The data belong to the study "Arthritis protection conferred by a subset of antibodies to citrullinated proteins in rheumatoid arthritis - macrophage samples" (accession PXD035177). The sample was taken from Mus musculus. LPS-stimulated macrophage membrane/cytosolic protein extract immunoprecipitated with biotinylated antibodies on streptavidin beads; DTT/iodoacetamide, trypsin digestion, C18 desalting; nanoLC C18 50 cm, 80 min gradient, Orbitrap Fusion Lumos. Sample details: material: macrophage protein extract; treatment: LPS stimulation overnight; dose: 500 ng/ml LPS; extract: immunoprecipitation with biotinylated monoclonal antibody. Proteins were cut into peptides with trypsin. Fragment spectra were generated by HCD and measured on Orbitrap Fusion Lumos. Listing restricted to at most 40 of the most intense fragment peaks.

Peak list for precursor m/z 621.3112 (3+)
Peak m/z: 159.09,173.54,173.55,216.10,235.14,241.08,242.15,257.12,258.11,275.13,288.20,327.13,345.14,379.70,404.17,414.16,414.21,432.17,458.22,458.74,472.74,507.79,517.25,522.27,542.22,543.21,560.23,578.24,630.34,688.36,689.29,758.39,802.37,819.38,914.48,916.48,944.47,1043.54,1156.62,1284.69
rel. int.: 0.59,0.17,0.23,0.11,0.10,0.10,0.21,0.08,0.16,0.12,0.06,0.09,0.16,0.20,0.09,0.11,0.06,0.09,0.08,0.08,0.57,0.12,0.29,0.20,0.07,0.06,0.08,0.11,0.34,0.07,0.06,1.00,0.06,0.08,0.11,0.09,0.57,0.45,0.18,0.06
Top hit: HHEILQWVLQTDSQQ
Match confidence: secure
Elemental formula: C82H124N24O26; Precursor mass error: -0.0 ppm; Explained intensity: 80%; Cleavages seen: 9 of 14; Protein match: Leucine-rich repeat-containing protein 59 (Lrrc59, Q922Q8); Residues: 293-307; Organism: Mus musculus; Order taken from the database: T11-Q15
Ions assigned:
578.24	y5
819.38	y7
275.13	b2
404.17	b3
517.25	b4
630.34	b5
758.39	b6
379.70	b6(2+)
944.47	b7
472.74	b7(2+)
1043.54	b8
522.27	b8(2+)
1156.62	b9
1284.69	b10
257.12	y2-H2O
258.11	y2-NH3
345.14	y3-NH3
560.23	y5-H2O
916.48	a7
216.10	internal SQ
242.15	internal LQ
414.21	internal QWV
432.17	internal QTDS
458.22	internal LQTD
159.09	immonium W